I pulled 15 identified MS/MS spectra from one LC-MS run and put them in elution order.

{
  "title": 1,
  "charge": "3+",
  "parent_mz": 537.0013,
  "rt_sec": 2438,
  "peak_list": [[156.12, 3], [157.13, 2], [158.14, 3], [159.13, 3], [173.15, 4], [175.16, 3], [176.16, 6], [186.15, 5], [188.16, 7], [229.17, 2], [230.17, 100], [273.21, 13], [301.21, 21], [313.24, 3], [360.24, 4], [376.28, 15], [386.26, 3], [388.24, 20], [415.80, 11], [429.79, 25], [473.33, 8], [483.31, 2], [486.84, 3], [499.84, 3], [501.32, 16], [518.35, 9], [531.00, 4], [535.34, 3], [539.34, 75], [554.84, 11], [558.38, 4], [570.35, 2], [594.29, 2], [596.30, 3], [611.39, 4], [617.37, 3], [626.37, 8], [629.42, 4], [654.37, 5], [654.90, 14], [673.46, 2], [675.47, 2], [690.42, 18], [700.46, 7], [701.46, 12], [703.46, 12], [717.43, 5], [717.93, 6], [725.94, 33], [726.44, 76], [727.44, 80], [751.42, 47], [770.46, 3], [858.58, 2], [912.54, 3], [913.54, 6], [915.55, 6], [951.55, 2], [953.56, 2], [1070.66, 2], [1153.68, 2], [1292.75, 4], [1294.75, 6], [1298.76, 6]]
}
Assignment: (+229.16)-ASIK(+229.16)PDYK(+229.16) 0.99
Elemental formula: C66[13C]12H128N13[15N]3O19 | Intensity explained: 51% | Cleavages seen: 7 of 7
Peak assignments:
230.17 tag ion
273.21 a1
301.21 b1
360.24 a2
376.28 y1
388.24 b2
429.79 b4++
473.33 a3
483.31 b3-H2O
501.32 b3
531.00 p-H2O+++
539.34 y2
554.84 y5++
558.38 int(SIK(+229.16))
570.35 int(K(+229.16)PD)
611.39 y6++
617.37 b7++
654.37 y3
654.90 y7++
751.42 y4
858.58 b4
1070.66 b6

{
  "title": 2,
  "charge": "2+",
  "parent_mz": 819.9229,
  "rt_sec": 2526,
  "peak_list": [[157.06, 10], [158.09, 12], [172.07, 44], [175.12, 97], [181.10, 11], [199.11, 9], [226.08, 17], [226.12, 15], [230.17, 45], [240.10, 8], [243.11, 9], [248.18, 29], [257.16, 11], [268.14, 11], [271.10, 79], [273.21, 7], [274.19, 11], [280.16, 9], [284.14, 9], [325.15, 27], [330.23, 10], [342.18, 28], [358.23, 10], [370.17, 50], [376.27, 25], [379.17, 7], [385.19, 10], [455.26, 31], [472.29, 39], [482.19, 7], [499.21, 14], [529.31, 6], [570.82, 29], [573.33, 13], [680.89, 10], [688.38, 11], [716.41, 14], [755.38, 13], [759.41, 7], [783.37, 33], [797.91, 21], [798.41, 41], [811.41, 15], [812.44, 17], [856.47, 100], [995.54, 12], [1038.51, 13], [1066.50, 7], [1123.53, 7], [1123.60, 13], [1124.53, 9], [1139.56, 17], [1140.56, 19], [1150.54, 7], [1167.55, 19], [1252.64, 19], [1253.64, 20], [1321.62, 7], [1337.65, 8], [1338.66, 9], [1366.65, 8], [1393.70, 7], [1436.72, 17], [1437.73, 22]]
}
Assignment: (+42.01)-GGNVEQRPWTPTVR 0.99
Elemental formula: C71H111N23O22 | Intensity explained: 64% | Cleavages seen: 10 of 13
Peak assignments:
157.06 b2
158.09 y1-NH3
172.07 int(GN)
175.12 y1
181.10 int(TP-H2O)
199.11 int(TP)
243.11 a3
257.16 y2-NH3
271.10 b3
274.19 y2
284.14 int(PW)
342.18 a4
370.17 b4
385.19 int(PWT)
455.26 y4-NH3
472.29 y4
482.19 b5-NH3
499.21 b5
570.82 y9++
573.33 y5
755.38 a7
759.41 y6
783.37 b7
856.47 y7
995.54 y8-NH3
1038.51 a9
1066.50 b9
1123.60 y9-NH3
1139.56 a10
1140.56 a10 M+1
1167.55 b10
1252.64 y10-NH3
1253.64 y10-NH3 M+1

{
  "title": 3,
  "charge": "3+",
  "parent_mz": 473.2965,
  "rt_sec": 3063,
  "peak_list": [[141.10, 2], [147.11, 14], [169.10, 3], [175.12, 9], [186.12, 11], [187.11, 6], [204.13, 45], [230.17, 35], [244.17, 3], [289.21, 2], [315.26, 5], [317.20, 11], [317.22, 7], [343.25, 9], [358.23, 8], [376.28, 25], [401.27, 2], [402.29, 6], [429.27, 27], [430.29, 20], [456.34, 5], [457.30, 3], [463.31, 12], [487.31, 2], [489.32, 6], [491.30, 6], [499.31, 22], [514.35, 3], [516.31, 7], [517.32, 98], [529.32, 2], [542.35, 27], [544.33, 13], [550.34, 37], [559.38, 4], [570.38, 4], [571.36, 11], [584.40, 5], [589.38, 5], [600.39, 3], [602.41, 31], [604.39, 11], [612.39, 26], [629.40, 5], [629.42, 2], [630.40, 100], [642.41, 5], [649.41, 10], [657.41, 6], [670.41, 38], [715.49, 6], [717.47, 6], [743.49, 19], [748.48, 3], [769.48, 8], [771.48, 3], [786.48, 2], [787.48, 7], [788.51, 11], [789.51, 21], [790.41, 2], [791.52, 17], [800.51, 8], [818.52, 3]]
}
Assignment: (+229.16)-QALQVVSSK(+229.16) 0.99
Elemental formula: C57[13C]8H114N14[15N]2O18 | Intensity explained: 27% | Cleavages seen: 8 of 8
Peak assignments:
230.17 tag ion
358.23 b1
376.28 y1
401.27 a2
429.27 b2
463.31 y2
514.35 a3
542.35 b3
550.34 y3
642.41 a4
649.41 y4
670.41 b4
748.48 y5
769.48 b5

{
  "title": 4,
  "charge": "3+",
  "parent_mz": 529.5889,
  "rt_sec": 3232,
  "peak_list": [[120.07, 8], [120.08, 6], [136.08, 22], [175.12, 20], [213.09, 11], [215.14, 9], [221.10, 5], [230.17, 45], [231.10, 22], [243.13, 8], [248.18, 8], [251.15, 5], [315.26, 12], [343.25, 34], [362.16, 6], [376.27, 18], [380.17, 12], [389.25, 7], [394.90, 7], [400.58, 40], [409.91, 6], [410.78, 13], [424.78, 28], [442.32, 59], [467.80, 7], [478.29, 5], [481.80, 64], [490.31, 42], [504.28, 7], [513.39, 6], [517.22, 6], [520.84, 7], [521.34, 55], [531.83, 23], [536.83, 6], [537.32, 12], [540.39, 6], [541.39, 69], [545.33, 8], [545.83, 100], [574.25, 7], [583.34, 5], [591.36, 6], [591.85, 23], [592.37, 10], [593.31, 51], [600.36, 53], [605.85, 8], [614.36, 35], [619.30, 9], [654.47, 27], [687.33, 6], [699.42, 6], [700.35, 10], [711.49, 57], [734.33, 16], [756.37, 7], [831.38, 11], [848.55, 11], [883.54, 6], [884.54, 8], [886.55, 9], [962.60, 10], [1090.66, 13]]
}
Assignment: (+229.16)-TFDYPDDDITR 0.90
Elemental formula: C67[13C]4H104N15[15N]O25 | Intensity explained: 17% | Cleavages seen: 8 of 10
Peak assignments:
120.08 imm. F
136.08 imm. Y
175.12 y1
230.17 tag ion
389.25 y3
478.29 b2
504.28 y4
593.31 b3
619.30 y5
734.33 y6
756.37 b4
831.38 y7

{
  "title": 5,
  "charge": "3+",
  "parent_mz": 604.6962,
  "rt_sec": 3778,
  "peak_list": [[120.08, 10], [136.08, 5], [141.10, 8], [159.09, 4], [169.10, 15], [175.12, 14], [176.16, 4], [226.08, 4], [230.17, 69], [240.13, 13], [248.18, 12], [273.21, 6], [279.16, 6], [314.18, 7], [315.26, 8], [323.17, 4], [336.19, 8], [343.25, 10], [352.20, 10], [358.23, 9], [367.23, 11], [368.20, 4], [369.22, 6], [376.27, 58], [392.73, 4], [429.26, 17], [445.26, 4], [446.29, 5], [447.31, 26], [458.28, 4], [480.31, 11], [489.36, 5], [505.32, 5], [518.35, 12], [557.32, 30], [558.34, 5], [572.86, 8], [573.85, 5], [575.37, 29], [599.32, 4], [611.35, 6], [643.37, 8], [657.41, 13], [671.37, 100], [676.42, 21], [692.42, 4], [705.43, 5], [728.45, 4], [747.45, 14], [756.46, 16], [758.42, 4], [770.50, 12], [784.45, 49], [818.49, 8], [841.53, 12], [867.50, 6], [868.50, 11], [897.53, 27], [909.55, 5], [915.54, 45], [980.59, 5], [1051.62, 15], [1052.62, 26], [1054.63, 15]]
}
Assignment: (+229.16)-GAAQNIIPAATGAAK(+229.16) 0.99
Elemental formula: C74[13C]8H140N20[15N]2O23 | Intensity explained: 64% | Cleavages seen: 13 of 14
Peak assignments:
141.10 int(PA-CO)
169.10 int(PA)
230.17 tag ion
240.13 int(PAA)
358.23 b2
376.27 y1
429.26 b3
447.31 y2
458.28 y8++
518.35 y3
557.32 b4
558.34 y4-NH3
575.37 y4
643.37 a5
671.37 b5
676.42 y5
747.45 y6
756.46 a6
784.45 b6
818.49 y7
897.53 b7
915.54 y8

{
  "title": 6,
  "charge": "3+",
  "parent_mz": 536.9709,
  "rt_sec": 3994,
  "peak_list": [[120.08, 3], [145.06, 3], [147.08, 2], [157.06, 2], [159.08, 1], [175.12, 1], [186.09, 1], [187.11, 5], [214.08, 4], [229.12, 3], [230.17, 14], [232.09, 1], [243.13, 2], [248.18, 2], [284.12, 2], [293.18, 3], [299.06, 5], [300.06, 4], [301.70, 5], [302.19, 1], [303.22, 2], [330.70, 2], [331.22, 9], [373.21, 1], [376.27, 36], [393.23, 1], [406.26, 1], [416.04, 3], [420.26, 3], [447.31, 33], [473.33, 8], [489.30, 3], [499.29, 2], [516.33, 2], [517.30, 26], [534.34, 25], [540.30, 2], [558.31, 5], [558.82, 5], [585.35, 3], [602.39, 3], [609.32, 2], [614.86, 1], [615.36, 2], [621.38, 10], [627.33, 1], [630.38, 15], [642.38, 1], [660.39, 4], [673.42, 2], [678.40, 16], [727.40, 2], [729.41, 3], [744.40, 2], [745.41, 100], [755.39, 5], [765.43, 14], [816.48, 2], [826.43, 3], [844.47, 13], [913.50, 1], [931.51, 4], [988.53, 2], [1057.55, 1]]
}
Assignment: (+229.16)-TWIDVSGSSAK(+229.16) 0.99
Elemental formula: C66[13C]8H119N15[15N]2O22 | Intensity explained: 81% | Cleavages seen: 10 of 10
Peak assignments:
145.06 int(SG)
159.08 int(SA)
187.11 int(VS)
214.08 int(SGS-H2O)
229.12 int(ID)
230.17 tag ion
232.09 int(SGS)
302.19 y4-H2O++
303.22 a1
330.70 y5-H2O++
331.22 b1
376.27 y1
447.31 y2
489.30 a2
499.29 b2-H2O
516.33 y3-H2O
517.30 b2
534.34 y3
602.39 a3
621.38 y4
630.38 b3
660.39 y5-H2O
678.40 y5
727.40 b4-H2O
745.41 b4
765.43 y6
816.48 a5
844.47 b5
913.50 b6-H2O
931.51 b6
988.53 b7
1057.55 b8-H2O

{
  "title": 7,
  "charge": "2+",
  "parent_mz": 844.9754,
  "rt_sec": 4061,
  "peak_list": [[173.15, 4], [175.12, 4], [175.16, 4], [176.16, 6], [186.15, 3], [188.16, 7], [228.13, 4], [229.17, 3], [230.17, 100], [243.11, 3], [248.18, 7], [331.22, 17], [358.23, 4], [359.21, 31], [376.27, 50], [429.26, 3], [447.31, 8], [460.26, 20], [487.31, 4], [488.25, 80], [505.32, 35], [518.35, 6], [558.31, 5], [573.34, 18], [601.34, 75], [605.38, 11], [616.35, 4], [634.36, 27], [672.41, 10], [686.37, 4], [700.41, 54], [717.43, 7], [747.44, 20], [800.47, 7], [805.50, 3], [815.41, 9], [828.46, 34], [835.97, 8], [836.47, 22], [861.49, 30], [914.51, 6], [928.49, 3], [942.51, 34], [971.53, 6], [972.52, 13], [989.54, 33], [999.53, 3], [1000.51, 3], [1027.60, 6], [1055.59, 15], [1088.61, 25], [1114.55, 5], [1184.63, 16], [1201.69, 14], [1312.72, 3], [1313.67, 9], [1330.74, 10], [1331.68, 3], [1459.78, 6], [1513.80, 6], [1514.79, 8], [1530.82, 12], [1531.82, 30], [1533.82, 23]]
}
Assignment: (+229.16)-EELVQNLEEK(+229.16) 0.99
Elemental formula: C68[13C]8H127N15[15N]2O25 | Intensity explained: 81% | Cleavages seen: 9 of 9
Peak assignments:
228.13 int(VQ)
230.17 tag ion
243.11 int(QN)
331.22 a1
359.21 b1
376.27 y1
460.26 a2
487.31 y2-H2O
488.25 b2
505.32 y2
573.34 a3
601.34 b3
616.35 y3-H2O
634.36 y3
672.41 a4
700.41 b4
747.44 y4
800.47 a5
828.46 b5
835.97 p-H2O++
836.47 p-NH3++
861.49 y5
914.51 a6
942.51 b6
971.53 y6-H2O
972.52 y6-NH3
989.54 y6
1027.60 a7
1055.59 b7
1088.61 y7
1184.63 b8
1201.69 y8
1312.72 y9-H2O
1313.67 b9
1330.74 y9

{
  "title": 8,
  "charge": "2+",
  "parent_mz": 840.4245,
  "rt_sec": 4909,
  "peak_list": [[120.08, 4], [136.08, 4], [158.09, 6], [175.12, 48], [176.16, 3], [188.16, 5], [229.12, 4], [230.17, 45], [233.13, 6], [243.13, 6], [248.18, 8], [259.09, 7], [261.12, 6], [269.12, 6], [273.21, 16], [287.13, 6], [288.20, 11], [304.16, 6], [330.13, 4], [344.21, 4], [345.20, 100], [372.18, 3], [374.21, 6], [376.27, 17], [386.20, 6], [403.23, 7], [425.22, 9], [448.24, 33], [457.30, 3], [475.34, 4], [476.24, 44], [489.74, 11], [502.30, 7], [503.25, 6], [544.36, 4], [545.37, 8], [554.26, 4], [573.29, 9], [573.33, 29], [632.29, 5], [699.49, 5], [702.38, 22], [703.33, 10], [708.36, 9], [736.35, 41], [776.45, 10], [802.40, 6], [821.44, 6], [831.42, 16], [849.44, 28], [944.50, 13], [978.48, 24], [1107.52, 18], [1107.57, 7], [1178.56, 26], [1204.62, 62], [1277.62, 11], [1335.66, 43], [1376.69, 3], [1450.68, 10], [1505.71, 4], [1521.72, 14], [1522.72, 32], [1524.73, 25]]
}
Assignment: (+229.16)-DMPYLEEAVVER 0.99
Elemental formula: C71[13C]4H119N16[15N]O24S | Intensity explained: 77% | Cleavages seen: 11 of 11
Peak assignments:
136.08 imm. Y
158.09 y1-NH3
175.12 y1
229.12 int(VE)
230.17 tag ion
233.13 int(PY-CO)
243.13 int(LE)
259.09 int(EE)
261.12 int(PY)
287.13 y2-NH3
304.16 y2
330.13 int(EEA)
345.20 b1
372.18 int(LEE)
374.21 int(PYL)
386.20 y3-NH3
403.23 y3
448.24 a2
476.24 b2
502.30 y4
503.25 int(PYLE)
573.29 b3
573.33 y5
632.29 int(PYLEE)
702.38 y6
703.33 int(PYLEEA)
708.36 a4
736.35 b4
821.44 a5
831.42 y7
849.44 b5
944.50 y8
978.48 b6
1107.52 b7
1107.57 y9
1178.56 b8
1204.62 y10
1277.62 b9
1335.66 y11
1376.69 b10

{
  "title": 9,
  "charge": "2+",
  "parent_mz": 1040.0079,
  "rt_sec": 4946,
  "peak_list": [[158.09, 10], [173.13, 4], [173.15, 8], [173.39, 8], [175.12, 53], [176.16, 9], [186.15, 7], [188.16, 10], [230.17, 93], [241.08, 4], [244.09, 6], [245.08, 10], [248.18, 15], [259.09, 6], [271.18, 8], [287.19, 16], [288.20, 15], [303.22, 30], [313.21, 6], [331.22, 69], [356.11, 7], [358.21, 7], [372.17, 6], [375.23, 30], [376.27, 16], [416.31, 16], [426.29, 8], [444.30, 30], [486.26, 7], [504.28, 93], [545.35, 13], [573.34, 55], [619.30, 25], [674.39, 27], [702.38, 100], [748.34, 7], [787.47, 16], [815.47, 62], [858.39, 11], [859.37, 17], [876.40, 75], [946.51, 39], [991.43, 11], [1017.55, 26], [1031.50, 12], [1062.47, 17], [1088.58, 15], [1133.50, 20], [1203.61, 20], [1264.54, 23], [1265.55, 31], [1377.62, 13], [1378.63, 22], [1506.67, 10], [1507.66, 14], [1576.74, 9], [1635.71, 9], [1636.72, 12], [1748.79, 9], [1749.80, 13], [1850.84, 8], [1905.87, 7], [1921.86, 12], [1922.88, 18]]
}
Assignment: (+229.16)-TIEEIMAADQEDESLR 0.99
Elemental formula: C83[13C]4H144N21[15N]O34S | Intensity explained: 88% | Cleavages seen: 15 of 15
Peak assignments:
158.09 y1-NH3
175.12 y1
230.17 tag ion
241.08 int(EE-H2O)
244.09 int(DQ)
245.08 int(ED)
259.09 int(EE)
271.18 y2-NH3
288.20 y2
303.22 a1
331.22 b1
358.21 y3-NH3
372.17 int(IEE)
375.23 y3
416.31 a2
426.29 b2-H2O
444.30 b2
486.26 y4-H2O
504.28 y4
545.35 a3
573.34 b3
619.30 y5
674.39 a4
702.38 b4
748.34 y6
787.47 a5
815.47 b5
858.39 y7-H2O
859.37 y7-NH3
876.40 y7
946.51 b6
991.43 y8
1017.55 b7
1031.50 p-NH3++
1062.47 y9
1088.58 b8
1133.50 y10
1203.61 b9
1264.54 y11
1265.55 y11 M+1
1377.62 y12
1378.63 y12 M+1
1506.67 y13
1507.66 y13 M+1
1635.71 y14
1636.72 y14 M+1
1748.79 y15
1749.80 y15 M+1

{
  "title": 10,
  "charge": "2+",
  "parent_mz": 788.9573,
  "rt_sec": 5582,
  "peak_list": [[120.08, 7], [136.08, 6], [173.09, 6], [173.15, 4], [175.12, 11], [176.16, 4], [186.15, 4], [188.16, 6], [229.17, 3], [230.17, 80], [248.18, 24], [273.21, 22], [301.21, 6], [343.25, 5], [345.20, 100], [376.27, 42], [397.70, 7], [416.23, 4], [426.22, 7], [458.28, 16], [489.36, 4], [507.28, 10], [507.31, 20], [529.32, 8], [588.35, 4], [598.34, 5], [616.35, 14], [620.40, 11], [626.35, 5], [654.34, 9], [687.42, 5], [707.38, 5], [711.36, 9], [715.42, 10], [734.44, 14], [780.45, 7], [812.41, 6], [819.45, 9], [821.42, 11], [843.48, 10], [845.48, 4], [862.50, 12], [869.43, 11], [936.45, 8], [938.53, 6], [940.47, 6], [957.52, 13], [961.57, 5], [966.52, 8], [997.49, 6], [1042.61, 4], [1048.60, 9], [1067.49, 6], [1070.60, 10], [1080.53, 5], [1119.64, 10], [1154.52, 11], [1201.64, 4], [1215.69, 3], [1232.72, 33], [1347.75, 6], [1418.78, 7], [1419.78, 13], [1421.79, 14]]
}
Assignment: (+229.16)-DLASVQNLMK(+229.16) 0.99
Elemental formula: C63[13C]8H123N15[15N]2O20S | Intensity explained: 60% | Cleavages seen: 9 of 9
Peak assignments:
230.17 tag ion
345.20 b1
376.27 y1
458.28 b2
507.31 y2
529.32 b3
588.35 a4
598.34 b4-H2O
616.35 b4
620.40 y3
687.42 a5
715.42 b5
734.44 y4
780.45 p-NH3++
843.48 b6
845.48 y5-NH3
862.50 y5
957.52 b7
961.57 y6
1042.61 a8
1048.60 y7
1070.60 b8
1119.64 y8
1201.64 b9
1215.69 y9-NH3
1232.72 y9

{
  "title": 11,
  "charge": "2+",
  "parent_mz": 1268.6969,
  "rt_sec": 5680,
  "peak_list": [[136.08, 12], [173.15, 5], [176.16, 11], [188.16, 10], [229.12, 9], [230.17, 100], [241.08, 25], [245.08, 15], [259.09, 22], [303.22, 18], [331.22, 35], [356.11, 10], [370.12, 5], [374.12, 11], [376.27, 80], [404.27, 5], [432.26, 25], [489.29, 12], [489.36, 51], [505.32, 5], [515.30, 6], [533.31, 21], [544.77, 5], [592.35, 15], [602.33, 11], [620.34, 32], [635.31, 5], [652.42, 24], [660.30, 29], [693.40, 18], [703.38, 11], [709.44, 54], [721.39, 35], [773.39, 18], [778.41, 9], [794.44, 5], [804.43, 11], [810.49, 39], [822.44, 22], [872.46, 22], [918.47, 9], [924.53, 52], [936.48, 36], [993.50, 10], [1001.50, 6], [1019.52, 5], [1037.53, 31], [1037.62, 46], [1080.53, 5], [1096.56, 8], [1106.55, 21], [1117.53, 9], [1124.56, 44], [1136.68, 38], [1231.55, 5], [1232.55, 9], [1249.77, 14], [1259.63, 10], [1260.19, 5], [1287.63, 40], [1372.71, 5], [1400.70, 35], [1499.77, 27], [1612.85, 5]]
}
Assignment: (+229.16)-TTTSTTNTSYIVLNTGYLK(+229.16) 0.99
Elemental formula: C107[13C]8H188N24[15N]2O37 | Intensity explained: 80% | Cleavages seen: 18 of 18
Peak assignments:
136.08 imm. Y
230.17 tag ion
303.22 a1
331.22 b1
376.27 y1
404.27 a2
432.26 b2
489.36 y2
505.32 a3
515.30 b3-H2O
533.31 b3
592.35 a4
602.33 b4-H2O
620.34 b4
652.42 y3
693.40 a5
703.38 b5-H2O
709.44 y4
721.39 b5
794.44 a6
804.43 b6-H2O
810.49 y5
822.44 b6
918.47 b7-H2O
924.53 y6
936.48 b7
1019.52 b8-H2O
1037.53 b8
1037.62 y7
1096.56 a9
1106.55 b9-H2O
1124.56 b9
1136.68 y8
1249.77 y9
1259.63 a10
1260.19 p-NH3++
1287.63 b10
1372.71 a11
1400.70 b11
1499.77 b12
1612.85 b13

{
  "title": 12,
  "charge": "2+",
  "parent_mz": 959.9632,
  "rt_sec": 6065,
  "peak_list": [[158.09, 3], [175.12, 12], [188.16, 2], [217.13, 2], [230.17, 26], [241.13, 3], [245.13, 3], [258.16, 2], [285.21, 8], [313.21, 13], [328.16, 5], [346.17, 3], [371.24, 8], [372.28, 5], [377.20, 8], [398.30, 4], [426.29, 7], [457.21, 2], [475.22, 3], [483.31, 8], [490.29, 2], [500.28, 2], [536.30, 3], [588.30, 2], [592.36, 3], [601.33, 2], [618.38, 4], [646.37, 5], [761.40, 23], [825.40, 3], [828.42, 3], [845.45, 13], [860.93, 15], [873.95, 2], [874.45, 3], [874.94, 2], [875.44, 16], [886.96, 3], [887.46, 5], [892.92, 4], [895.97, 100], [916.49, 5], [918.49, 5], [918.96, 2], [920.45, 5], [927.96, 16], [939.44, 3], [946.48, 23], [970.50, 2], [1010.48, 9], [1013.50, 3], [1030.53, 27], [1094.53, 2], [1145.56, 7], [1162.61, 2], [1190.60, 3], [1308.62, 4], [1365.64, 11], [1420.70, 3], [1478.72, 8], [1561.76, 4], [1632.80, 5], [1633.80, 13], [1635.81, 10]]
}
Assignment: (+229.16)-M(+15.99)LGYDNAPFTELM(+15.99)R 0.90
Elemental formula: C81[13C]4H132N19[15N]O26S2 | Intensity explained: 50% | Cleavages seen: 6 of 13
Peak assignments:
158.09 y1-NH3
175.12 y1
230.17 tag ion
258.16 y2-CH4SO
371.24 y3-CH4SO
377.20 b1
426.29 b2-CH4SO
483.31 b3-CH4SO
490.29 b2
500.28 y4-CH4SO
601.33 y5-CH4SO
646.37 b4-CH4SO
761.40 b5-CH4SO
825.40 b5
845.45 y7-CH4SO
875.44 b6-CH4SO
916.49 y8-CH4SO
927.96 p-CH4SO++
939.44 b6
946.48 b7-CH4SO
1010.48 b7
1030.53 y9-CH4SO
1094.53 y9
1145.56 y10-CH4SO
1190.60 b9-CH4SO
1308.62 y11-CH4SO
1365.64 y12-CH4SO
1420.70 b11-CH4SO
1478.72 y13-CH4SO

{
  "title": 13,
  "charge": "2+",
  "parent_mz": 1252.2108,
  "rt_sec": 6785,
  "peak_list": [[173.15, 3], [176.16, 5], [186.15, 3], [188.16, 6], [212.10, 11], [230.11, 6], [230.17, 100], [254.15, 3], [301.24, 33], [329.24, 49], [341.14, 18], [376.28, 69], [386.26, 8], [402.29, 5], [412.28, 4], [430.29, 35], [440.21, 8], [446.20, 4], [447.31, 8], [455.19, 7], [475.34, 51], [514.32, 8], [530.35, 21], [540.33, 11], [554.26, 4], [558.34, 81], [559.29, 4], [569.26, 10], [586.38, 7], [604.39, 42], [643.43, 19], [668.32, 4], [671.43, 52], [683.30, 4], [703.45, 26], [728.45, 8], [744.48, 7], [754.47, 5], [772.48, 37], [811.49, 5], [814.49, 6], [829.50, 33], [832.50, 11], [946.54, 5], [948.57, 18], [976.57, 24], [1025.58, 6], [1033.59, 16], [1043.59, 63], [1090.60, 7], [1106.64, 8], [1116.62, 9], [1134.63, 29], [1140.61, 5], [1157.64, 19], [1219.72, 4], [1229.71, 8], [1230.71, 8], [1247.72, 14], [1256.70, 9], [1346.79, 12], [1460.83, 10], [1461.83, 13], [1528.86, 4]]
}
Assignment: (+229.16)-VTQLTGFGTIVNPNEVEVK(+229.16) 0.99
Elemental formula: C107[13C]8H189N25[15N]2O34 | Intensity explained: 93% | Cleavages seen: 18 of 18
Peak assignments:
212.10 int(NP)
230.11 int(TQ)
230.17 tag ion
301.24 a1
329.24 b1
341.14 int(PNE)
376.28 y1
402.29 a2
412.28 b2-H2O
430.29 b2
440.21 int(PNEV)
455.19 int(NPNE)
475.34 y2
530.35 a3
540.33 b3-H2O
558.34 b3
569.26 int(PNEVE)
586.38 y3-H2O
604.39 y3
643.43 a4
668.32 int(PNEVEV)
671.43 b4
703.45 y4
744.48 a5
754.47 b5-H2O
772.48 b5
811.49 b6-H2O
814.49 y5-H2O
829.50 b6
832.50 y5
946.54 y6
948.57 a7
976.57 b7
1025.58 y7-H2O
1033.59 b8
1043.59 y7
1106.64 a9
1116.62 b9-H2O
1134.63 b9
1140.61 y8-NH3
1157.64 y8
1219.72 a10
1229.71 b10-H2O
1230.71 b10-H2O M+1
1247.72 b10
1256.70 y9
1346.79 b11
1460.83 b12
1461.83 b12 M+1

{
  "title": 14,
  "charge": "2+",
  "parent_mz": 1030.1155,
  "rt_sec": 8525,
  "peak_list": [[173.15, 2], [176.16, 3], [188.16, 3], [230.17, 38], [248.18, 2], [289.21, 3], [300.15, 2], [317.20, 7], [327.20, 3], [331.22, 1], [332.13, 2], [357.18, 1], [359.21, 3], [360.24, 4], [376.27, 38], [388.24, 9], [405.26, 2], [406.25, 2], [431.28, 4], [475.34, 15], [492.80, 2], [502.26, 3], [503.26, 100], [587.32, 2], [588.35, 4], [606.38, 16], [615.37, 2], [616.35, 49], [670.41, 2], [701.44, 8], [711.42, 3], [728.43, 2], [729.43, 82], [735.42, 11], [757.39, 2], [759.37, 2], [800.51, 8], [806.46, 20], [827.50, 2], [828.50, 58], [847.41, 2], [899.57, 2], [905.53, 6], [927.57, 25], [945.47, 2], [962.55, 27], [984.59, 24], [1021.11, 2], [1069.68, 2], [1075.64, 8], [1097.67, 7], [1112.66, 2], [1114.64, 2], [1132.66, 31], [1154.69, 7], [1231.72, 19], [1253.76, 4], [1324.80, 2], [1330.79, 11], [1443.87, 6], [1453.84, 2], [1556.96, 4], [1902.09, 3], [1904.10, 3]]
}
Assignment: (+229.16)-SADILVVGIGVAEMVK(+229.16) 0.99
Elemental formula: C87[13C]8H165N19[15N]2O26S | Intensity explained: 92% | Cleavages seen: 15 of 15
Peak assignments:
230.17 tag ion
289.21 a1
300.15 int(ADI)
317.20 b1
327.20 int(VGIG)
332.13 int(AEM)
357.18 int(GVAE)
360.24 a2
376.27 y1
388.24 b2
475.34 y2
503.26 b3
588.35 a4
606.38 y3
616.35 b4
701.44 a5
711.42 b5-H2O
729.43 b5
735.42 y4
800.51 a6
806.46 y5
828.50 b6
899.57 a7
905.53 y6
927.57 b7
962.55 y7
984.59 b8
1021.11 p-H2O++
1069.68 a9
1075.64 y8
1097.67 b9
1114.64 y9-H2O
1132.66 y9
1154.69 b10
1231.72 y10
1253.76 b11
1324.80 b12
1330.79 y11
1443.87 y12
1453.84 b13
1556.96 y13

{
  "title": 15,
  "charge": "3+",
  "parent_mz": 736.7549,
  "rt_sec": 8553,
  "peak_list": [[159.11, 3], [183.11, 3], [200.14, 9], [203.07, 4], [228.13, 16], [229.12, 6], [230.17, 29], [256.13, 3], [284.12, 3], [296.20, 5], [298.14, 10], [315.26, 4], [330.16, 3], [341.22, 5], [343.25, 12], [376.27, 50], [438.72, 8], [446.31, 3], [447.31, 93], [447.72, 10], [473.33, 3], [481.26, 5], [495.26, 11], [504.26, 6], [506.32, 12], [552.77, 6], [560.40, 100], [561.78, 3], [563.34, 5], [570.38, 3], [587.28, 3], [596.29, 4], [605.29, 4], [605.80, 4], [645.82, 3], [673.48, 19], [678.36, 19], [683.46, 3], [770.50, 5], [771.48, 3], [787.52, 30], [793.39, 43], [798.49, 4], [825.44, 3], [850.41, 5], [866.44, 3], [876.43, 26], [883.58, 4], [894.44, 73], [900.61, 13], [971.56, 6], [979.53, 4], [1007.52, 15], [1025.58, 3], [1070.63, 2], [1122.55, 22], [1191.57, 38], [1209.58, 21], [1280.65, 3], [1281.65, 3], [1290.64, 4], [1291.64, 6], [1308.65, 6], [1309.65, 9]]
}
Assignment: (+229.16)-LYGDDTLDSVLNIIAK(+229.16) 0.99
Elemental formula: C94[13C]8H168N20[15N]2O31 | Intensity explained: 85% | Cleavages seen: 15 of 15
Peak assignments:
200.14 int(LN-CO)
203.07 int(DS)
228.13 int(LN)
229.12 int(LD)
230.17 tag ion
315.26 a1
330.16 int(DTL)
341.22 int(LNI)
343.25 b1
376.27 y1
447.31 y2
506.32 b2
560.40 y3
563.34 b3
673.48 y4
678.36 b4
770.50 y5-NH3
787.52 y5
793.39 b5
866.44 a6
876.43 b6-H2O
883.58 y6-NH3
894.44 b6
900.61 y6
979.53 a7
1007.52 b7
1122.55 b8
1191.57 b9-H2O
1209.58 b9
1280.65 a10
1281.65 a10 M+1
1290.64 b10-H2O
1291.64 b10-H2O M+1
1308.65 b10
1309.65 b10 M+1

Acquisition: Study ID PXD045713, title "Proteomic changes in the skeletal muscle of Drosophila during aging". The sample derives from Drosophila melanogaster. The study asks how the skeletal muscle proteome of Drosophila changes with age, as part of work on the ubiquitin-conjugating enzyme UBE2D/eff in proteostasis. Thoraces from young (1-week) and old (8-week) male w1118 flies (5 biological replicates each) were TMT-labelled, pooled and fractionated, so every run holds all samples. The sample: run type: fraction series; strain: w1118; material: thorax (skeletal muscle), male; mixed conditions: age 1 week and 8 weeks; fraction: 2. Cleavage enzyme: trypsin. Fragment spectra were generated by HCD and measured on Orbitrap Fusion.